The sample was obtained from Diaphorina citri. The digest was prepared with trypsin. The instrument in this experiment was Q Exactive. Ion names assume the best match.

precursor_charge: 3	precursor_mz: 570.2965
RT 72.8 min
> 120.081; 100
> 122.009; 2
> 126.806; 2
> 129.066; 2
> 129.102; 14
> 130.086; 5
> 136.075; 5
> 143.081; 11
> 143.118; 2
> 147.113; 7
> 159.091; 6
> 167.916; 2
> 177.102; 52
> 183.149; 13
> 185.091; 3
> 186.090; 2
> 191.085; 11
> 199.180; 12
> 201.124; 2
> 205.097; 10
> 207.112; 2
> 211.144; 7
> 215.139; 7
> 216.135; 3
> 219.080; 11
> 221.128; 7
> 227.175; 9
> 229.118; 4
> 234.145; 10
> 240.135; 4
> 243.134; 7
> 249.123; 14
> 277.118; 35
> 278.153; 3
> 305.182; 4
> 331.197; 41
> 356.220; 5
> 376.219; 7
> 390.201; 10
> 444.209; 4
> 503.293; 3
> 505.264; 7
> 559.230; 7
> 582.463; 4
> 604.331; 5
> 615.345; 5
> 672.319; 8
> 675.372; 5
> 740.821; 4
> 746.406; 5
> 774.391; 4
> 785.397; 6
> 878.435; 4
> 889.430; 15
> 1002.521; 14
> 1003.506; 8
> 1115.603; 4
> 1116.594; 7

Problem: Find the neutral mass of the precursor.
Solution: 1707.868 Da. Working: subtract the proton mass 1.00728 from the m/z, then multiply by 3.

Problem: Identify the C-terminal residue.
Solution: Lysine, written K.

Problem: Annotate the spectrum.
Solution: y1+ +K = 147.113; y2+ +S = 234.145; y3+ +P = 331.197; y7+ = 774.391; y8+ +D = 889.430; y9+ +L = 1002.521; y10+ +L = 1115.603; b2+ +GF = 205.097; y1-H2O+ = 129.102; y1-NH3+ = 130.086; y2-H2O+ = 216.135; a2+ = 177.102; int. PS = 185.091; int. IL-CO = 199.180; int. LD-CO = 201.124; int. EI-CO = 215.139; int. IL = 227.175; int. LD = 229.118; int. EI = 243.134; int. FE-CO = 249.123; int. FE = 277.118; int. EIL = 356.220; int. FEI = 390.201; int. DAEK = 444.209; immonium F = 120.081

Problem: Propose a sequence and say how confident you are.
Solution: GFFEILLDAEKDPSK 99%

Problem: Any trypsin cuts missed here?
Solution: 1 in total, after K11.

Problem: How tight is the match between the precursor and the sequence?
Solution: The calculated m/z comes out at 570.2979, for an error of -2.5 ppm.